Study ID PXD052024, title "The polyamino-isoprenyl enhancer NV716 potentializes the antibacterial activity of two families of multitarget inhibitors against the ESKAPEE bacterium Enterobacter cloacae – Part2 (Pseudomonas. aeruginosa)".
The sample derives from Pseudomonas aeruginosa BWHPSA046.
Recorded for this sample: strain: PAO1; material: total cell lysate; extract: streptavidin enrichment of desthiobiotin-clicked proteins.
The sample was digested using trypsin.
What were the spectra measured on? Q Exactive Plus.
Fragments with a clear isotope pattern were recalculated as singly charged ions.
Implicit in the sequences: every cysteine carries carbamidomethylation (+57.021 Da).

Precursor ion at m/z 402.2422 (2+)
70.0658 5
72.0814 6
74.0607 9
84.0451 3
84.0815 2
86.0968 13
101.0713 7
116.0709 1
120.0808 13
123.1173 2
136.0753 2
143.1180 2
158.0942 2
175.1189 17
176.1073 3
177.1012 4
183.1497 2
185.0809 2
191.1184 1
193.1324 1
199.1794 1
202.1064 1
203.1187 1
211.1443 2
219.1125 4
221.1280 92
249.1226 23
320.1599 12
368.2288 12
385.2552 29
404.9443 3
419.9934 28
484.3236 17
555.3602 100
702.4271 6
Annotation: 175.1189 = y1; 385.2552 = y3; 484.3236 = y4; 555.3602 = y5; 702.4271 = y6; 249.1226 = b2; 320.1599 = b3; 158.0942 = y1-NH3; 368.2288 = y3-NH3; 74.0607 = a1; 221.1280 = a2; 183.1497 = internal PL-CO; 191.1184 = internal FA-CO; 211.1443 = internal PL; 219.1125 = internal FA; 70.0658 = imm(P); 72.0814 = imm(V); 86.0968 = imm(L/I); 120.0808 = imm(F)
First choice: TFAVPLR
Confidence: firm
Theoretical neutral mass: 802.4701 Da; Error: -0.3 ppm; Intensity explained: 85%; Bonds covered: 5 of 6; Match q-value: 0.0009; Source protein: DNA-directed RNA polymerase subunit beta (rpoB, Q51561); Protein positions: 95-101; Species: Pseudomonas aeruginosa; Specificity: one end was not made by the enzyme; Order not fixed by the main ion series: P5-L6